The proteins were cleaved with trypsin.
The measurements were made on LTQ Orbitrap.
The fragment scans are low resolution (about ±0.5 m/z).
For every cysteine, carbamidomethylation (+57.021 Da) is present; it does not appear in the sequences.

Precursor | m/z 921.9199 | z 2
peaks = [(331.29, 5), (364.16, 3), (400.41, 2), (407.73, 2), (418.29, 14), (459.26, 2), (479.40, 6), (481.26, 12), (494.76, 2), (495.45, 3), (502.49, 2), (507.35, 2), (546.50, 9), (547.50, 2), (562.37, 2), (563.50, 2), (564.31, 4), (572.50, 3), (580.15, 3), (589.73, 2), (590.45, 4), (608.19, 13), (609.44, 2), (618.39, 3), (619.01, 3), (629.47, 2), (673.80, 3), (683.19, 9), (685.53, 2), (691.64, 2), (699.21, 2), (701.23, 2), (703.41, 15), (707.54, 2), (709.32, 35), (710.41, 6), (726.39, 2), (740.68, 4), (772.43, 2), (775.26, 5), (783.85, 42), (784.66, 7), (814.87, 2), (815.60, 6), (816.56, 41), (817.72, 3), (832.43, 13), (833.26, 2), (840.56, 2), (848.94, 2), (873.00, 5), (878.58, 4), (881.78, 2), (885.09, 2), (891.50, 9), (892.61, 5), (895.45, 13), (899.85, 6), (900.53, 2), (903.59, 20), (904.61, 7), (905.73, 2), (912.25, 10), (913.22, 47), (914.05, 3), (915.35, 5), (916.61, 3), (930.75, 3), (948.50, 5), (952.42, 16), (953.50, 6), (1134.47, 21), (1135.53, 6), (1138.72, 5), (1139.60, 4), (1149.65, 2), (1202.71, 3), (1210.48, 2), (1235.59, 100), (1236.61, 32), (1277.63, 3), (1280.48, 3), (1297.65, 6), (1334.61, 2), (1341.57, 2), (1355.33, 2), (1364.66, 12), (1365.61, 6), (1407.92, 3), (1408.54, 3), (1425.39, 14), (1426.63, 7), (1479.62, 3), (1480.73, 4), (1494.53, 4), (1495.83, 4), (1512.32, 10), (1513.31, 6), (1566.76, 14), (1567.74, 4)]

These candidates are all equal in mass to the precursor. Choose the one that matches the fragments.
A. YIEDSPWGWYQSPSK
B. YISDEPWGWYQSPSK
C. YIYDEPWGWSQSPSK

B

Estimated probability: 0.99
Fragment matches: y3 (331.29), b3 (364.16), y4 (418.29), b4 (479.40), y5 (546.50), y5 iso1 (547.50), a5 (580.15), b5 (608.19), y10 2+ (618.39), y11 2+ (683.19), y6 (709.32), y6 iso1 (710.41), y13 2+ (783.85), b7 (891.50), b7 iso1 (892.61), y7 (895.45), precursor-H2O 2+ (913.22), b8 (948.50), y8 (952.42), y8 iso1 (953.50), b9 (1134.47), b9 iso1 (1135.53), y10 (1235.59), y10 iso1 (1236.61), b10 (1297.65), y11 (1364.66), y11 iso1 (1365.61), b11-NH3 (1408.54), b11 (1425.39), y12 (1479.62), b12-H2O (1494.53), y13 (1566.76), y13 iso1 (1567.74)